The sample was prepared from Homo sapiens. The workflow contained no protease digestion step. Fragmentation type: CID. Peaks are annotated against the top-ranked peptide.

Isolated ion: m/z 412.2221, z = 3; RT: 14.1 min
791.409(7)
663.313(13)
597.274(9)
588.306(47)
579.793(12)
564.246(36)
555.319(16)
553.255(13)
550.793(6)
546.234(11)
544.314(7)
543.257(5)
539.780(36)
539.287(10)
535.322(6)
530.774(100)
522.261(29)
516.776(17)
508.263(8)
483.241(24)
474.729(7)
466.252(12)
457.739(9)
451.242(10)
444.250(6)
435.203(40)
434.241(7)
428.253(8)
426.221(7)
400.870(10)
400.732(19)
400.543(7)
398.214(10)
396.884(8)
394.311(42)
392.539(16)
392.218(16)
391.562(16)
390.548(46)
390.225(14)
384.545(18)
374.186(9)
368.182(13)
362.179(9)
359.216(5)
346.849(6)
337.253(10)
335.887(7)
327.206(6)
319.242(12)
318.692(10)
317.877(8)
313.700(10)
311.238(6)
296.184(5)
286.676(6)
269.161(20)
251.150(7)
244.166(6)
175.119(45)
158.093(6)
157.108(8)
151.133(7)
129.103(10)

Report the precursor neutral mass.
Taking the proton mass 1.00728 off the m/z and then multiplying by 3 gives 1233.644 Da.

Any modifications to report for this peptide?
The answer is no.

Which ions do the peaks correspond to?
175.119 (y1) | 435.203 (y3) | 564.246 (y4) | 663.313 (y5) | 791.409 (y6) | 539.780 (y8^2+) | 157.108 (b2^2+) | 444.250 (b3) | 286.676 (b4^2+) | 400.732 (b6^2+) | 466.252 (b7^2+) | 530.774 (b8^2+) | 158.093 (y1-NH3) | 546.234 (y4-H2O) | 296.184 (b2-NH3) | 555.319 (b4-NH3) | 327.206 (b5-H2O^2+) | 392.218 (b6-NH3^2+) | 457.739 (b7-NH3^2+) | 522.261 (b8-NH3^2+)

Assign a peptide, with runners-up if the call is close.
RRMKVEMER (0.99)

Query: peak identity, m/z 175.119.
Ion y1 is the peak at m/z 175.119: the last residue (R), charge 1+.

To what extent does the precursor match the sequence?
m/z (calc) = 412.2218; error = +0.8 ppm.

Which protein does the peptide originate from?
Hexokinase-2 (HK2, P52789), residues 489 to 497.

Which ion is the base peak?
The signal at m/z 530.774 corresponds to b8^2+, namely the first 8 residues (RRMKVEME), charge 2+.